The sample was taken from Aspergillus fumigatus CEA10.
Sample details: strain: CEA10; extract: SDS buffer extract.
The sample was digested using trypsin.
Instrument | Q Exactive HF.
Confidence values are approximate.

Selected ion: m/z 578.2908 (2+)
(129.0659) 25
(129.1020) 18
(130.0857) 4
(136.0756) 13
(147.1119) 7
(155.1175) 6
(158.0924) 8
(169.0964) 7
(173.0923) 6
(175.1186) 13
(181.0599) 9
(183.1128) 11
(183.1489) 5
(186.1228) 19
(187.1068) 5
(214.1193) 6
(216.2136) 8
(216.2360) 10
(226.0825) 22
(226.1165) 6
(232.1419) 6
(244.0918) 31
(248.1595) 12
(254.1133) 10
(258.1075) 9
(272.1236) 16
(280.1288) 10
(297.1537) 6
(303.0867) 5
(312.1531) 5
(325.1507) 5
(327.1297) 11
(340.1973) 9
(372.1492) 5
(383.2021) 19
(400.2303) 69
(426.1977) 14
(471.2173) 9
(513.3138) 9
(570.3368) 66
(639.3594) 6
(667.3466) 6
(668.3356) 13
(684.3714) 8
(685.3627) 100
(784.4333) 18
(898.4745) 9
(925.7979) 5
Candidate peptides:
* GAENVN(deam)GLPAGR	0.99
Modifications: deamidation on N6; Chemical formula: C47H78N16O18; Calculated monoisotopic mass: 1154.5680 Da; Mass error: -0.8 ppm; Share of listed intensity explained: 70%; Neutral mass: 1154.567 Da; Stretches of unproven order: G1-A2, P9-A10
Marked peaks: 685.3627 y7, 400.2303 y4, 570.3368 y6, 244.0918 internal-EN, 129.0659 b2, 226.0825 internal-EN-H2O, 186.1228 internal-NV-CO, 383.2021 y4-NH3, 784.4333 y8, 272.1236 internal-VN(deam)G, 668.3356 y7-NH3, 175.1186 y1, 258.1075 b3, 513.3138 y5, 898.4745 y9, 471.2173 b5, 158.0924 y1-NH3, 169.0964 internal-PA, 226.1165 internal-PAG, 214.1193 internal-NV, 232.1419 y2, 372.1492 b4